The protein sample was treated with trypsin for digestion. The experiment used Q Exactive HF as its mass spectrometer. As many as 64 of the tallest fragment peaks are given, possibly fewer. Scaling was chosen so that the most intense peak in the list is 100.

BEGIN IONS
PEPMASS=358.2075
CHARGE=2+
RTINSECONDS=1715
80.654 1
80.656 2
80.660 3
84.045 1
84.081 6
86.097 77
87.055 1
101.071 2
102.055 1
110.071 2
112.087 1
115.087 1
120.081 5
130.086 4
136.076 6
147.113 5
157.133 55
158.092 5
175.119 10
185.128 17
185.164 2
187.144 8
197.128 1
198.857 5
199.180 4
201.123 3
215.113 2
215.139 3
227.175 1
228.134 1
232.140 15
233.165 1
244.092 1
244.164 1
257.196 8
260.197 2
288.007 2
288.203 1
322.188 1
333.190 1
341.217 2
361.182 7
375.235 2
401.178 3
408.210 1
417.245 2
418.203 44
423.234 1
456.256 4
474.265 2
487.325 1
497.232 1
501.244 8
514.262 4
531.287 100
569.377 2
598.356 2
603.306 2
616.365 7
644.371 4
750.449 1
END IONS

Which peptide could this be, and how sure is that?
ALLGEGR (0.99)

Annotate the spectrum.
175.119 y1
232.140 y2
361.182 y3
418.203 y4
531.287 y5
644.371 y6
185.128 b2
158.092 y1-NH3
215.113 y2-NH3
401.178 y4-NH3
514.262 y5-NH3
157.133 a2
199.180 int. LL-CO
227.175 int. LL
244.092 int. GEG
84.045 Imm-E-H2O
86.097 Imm-L/I
102.055 Imm-E
112.087 Imm-R-NH3